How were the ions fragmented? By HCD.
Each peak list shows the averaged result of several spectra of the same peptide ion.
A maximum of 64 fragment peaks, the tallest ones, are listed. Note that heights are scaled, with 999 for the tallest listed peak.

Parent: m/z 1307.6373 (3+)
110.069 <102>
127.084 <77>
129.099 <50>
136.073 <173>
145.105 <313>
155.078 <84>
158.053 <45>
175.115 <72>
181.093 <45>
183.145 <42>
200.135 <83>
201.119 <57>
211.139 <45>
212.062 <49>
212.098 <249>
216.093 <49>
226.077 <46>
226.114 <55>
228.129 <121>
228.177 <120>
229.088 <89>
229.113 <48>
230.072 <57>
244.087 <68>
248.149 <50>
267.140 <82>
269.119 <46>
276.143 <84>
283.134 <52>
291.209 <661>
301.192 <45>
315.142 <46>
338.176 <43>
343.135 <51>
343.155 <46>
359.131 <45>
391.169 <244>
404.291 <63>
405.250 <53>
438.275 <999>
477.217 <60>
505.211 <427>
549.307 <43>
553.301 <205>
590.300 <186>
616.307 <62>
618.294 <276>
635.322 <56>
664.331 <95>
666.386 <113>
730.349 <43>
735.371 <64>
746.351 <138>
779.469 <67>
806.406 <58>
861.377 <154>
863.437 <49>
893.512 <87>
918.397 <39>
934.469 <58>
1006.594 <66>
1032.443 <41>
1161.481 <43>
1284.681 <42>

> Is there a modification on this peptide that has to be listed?
Yes, the following: an iTRAQ 4-plex tag on the N-terminus, an iTRAQ 4-plex tag on K15 and an iTRAQ 4-plex tag on K29.

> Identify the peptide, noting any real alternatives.
[iTRAQ4plex]-MDNLQDGNEYNLQDK[iTRAQ4plex]NNDNIYDINLLDFK[iTRAQ4plex] (99%)

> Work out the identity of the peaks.
* 136.07 = imm Y
* 145.11 = tag ion
* 200.14 = NL-CO internal
* 201.12 = DI-CO internal
* 216.09 = QD-CO internal
* 228.13 = NL internal
* 229.09 = NN internal
* 229.11 = DI internal
* 230.07 = DN internal
* 244.09 = QD internal
* 248.15 = a1+
* 276.14 = b1+
* 291.21 = y1+
* 343.16 = DNL internal
* 391.17 = b2+
* 438.28 = y2+
* 477.22 = a3+
* 505.21 = b3+
* 553.30 = y3+
* 590.30 = a4+
* 616.31 = DK[iTRAQ4plex]NN internal
* 618.29 = b4+
* 666.39 = y4+
* 746.35 = b5+
* 779.47 = y5+
* 861.38 = b6+
* 893.51 = y6+
* 918.40 = b7+
* 1006.59 = y7+
* 1032.44 = b8+
* 1161.48 = b9+
* 1284.68 = y9+

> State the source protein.
Queuine tRNA-ribosyltransferase-like protein (PF14_0322, Q8ILC2), residues 288 to 316.